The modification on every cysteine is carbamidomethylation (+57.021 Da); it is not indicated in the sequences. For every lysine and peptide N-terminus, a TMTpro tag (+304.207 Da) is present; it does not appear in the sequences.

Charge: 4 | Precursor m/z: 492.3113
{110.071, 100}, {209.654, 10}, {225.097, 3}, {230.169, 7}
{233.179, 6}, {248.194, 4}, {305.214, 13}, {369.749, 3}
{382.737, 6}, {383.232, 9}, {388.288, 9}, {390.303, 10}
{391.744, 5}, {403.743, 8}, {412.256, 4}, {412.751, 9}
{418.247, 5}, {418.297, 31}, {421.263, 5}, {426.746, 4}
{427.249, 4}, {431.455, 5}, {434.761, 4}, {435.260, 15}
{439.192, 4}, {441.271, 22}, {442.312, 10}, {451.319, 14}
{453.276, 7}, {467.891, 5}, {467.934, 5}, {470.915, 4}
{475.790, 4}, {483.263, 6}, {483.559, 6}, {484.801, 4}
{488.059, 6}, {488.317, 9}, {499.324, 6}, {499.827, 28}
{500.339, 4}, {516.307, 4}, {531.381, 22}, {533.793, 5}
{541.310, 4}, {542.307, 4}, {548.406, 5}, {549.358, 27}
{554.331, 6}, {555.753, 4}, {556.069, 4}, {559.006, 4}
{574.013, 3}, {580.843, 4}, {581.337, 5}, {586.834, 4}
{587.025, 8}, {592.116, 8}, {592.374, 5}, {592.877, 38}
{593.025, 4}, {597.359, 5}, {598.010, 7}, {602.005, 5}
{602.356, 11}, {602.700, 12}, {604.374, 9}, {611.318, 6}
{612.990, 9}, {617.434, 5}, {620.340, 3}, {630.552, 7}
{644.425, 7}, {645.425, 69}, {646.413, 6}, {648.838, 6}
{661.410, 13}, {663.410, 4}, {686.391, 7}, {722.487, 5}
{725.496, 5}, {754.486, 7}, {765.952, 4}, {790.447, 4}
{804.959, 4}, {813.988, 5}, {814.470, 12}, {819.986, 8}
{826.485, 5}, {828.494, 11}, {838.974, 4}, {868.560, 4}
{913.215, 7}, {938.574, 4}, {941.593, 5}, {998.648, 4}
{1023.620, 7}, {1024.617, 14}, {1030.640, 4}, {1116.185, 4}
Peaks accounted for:
110.071  imm(H)
225.097  int. HS
305.214  intact tag
382.737  b4-H2O++
383.232  b4-NH3++
390.303  a1
391.744  b4++
418.297  b1
426.746  b5-NH3++
427.249  b5-NH3++ isotope
435.260  b5++
439.192  int. HSVD
441.271  y6+++
442.312  y2++
451.319  y1
475.790  b6-H2O++
484.801  b6++
488.059  p-NH3++++
499.827  y3++
531.381  b2
533.793  b7-NH3++
542.307  b7++
549.358  y4++
592.877  y5++
617.434  a3
645.425  b3
661.410  y6++
998.648  y3
Sequence: ILNHSVDKK
Conf.: 80%
Runners-up: IINHSVDKK (15%)

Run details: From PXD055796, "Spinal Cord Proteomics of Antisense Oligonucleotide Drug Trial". The sample derives from Homo sapiens. Experimental condition: run type: fraction series; material: spinal cord tissue; extract: high-pH reversed-phase peptide fraction; fraction: 28. The proteins had been digested by trypsin. Note that the data were acquired on Orbitrap Astral with HCD fragmentation.